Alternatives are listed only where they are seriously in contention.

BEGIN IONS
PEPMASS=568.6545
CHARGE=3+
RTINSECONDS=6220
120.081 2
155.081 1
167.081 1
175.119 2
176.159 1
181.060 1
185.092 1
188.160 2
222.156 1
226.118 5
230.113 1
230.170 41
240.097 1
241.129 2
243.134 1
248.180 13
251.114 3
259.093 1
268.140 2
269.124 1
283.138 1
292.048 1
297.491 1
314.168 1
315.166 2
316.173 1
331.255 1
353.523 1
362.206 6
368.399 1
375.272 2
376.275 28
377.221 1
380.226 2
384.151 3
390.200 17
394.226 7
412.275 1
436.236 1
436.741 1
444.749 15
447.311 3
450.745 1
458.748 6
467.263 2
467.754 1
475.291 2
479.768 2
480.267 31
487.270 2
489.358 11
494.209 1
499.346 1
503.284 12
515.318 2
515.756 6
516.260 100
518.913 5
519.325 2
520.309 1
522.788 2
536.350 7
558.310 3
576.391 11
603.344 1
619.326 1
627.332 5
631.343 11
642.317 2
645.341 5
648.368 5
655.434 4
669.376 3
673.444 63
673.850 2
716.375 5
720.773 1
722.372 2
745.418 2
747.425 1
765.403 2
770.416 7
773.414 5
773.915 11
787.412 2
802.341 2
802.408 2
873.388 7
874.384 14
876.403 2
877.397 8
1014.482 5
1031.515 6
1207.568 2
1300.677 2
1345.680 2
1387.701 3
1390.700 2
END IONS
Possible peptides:
#1 (+229.16)-C(+57.02)LQREDPSLK(+229.16): 99%
Molecular formula: C67[13C]8H128N18[15N]2O22S; Calculated monoisotopic mass: 1702.9442 Da; Precursor error: -1.5 ppm; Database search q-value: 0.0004; Protein: Ribosome-releasing factor 2, mitochondrial (GFM2, Q969S9)
Annotated peaks: {"y1": 376.28, "y2": 489.36, "y3": 576.39, "y4": 673.44, "b1": 390.20, "b2": 503.28, "b3": 631.34, "b4(2+)": 394.23, "b5(2+)": 458.75, "b6": 1031.52, "b6(2+)": 516.26, "y4-H2O": 655.43, "y6-NH3(2+)": 450.75, "b4-NH3": 770.42, "b6-NH3": 1014.48, "a1": 362.21, "a2": 475.29, "a3": 603.34, "internal PS-H2O": 167.08, "internal PS": 185.09, "whole tag": 230.17}

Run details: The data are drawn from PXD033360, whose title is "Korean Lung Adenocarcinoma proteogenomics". The biological source of the sample is Homo sapiens. Sample details: material: lung tissue; clinical group: never-smoker lung adenocarcinoma without EGFR or ALK alteration; extract: tryptic peptides, high-pH reversed-phase fraction, global proteome; fraction: 16. Cleaved with trypsin. Which instrument and fragmentation? Q Exactive and HCD.